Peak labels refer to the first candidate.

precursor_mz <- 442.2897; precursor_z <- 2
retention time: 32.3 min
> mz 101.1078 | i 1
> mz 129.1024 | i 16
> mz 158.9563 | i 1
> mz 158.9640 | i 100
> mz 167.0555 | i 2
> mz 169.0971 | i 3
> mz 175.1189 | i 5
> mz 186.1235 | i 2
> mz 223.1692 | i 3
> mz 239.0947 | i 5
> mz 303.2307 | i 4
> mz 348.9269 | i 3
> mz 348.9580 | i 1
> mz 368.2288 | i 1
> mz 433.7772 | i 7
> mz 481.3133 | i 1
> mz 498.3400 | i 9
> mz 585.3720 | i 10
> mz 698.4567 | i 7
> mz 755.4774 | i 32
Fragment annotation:
175.1189  y1
498.3400  y4
585.3720  y5
698.4567  y6
755.4774  y7
186.1235  b2
481.3133  y4-NH3
169.0971  b2-NH3
368.2288  b4-H2O
101.1078  a1
433.7772  precursor-NH3^2
Leading candidate: KGLSPILR
ID confidence: near certain, 99%
Lower-ranked matches: none
Chemical formula: C40H74N12O10; Calculated monoisotopic mass: 882.5651 Da; Precursor error: -0.3 ppm; Bond coverage: 5 of 7; Precursor neutral mass: 882.565 Da; Order not shown by the fragments: P5-L7

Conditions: Sample species: Synechocystis sp. PCC 6803. Sample conditions: strain: FLAG-ChlG/ΔchlG/ΔhliC; genotype: FLAG-tagged ChlG, chlG deletion, hliC knockout; material: thylakoid membranes; treatment: high light (300 µmol photons m-2 s-1); time: 2 h high light; medium: BG11; extract: anti-FLAG pulldown of FLAG-ChlG complexes. Protease used: trypsin. Recorded on Q Exactive HF.